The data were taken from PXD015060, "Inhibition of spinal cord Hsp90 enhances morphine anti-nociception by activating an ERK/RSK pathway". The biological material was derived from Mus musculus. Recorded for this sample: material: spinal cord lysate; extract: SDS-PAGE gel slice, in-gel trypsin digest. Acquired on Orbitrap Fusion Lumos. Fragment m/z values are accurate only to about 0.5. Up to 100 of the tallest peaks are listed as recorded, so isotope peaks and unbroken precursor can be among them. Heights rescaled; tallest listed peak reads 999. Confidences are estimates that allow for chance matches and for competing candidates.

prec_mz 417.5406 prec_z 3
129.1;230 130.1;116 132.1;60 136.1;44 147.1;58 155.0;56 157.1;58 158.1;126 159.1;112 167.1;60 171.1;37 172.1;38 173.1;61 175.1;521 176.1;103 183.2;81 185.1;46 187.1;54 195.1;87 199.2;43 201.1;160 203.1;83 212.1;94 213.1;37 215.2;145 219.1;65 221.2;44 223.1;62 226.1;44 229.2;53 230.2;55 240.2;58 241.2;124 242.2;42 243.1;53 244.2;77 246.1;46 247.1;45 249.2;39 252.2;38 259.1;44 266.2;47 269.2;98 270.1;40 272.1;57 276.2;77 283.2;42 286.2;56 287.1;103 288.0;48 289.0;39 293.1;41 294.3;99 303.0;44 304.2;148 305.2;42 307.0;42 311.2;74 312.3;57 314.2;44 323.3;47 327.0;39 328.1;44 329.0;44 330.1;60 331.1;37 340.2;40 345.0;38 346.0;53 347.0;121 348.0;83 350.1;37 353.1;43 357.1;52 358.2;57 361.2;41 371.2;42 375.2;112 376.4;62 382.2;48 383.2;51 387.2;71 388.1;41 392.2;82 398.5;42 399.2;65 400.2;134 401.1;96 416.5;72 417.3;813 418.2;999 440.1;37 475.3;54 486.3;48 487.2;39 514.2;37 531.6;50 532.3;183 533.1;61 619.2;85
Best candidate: KM(ox)VQESDLER [near certain, 99%]
Mods: oxidation on M2; Molecular formula: C50H87N15O20S; Mass error: +2.2 ppm; Intensity explained: 15%; Taxon: Mus musculus; Neutral mass: 1249.600 Da
Ions assigned: [(157.1, "y1-18"), (175.1, "y1"), (252.2, "b4(2+)"), (259.1, "b2-17"), (276.2, "b2"), (304.2, "y2"), (375.2, "b3"), (486.3, "b4-17"), (514.2, "y4-18"), (532.3, "y4"), (533.1, "y4+i")]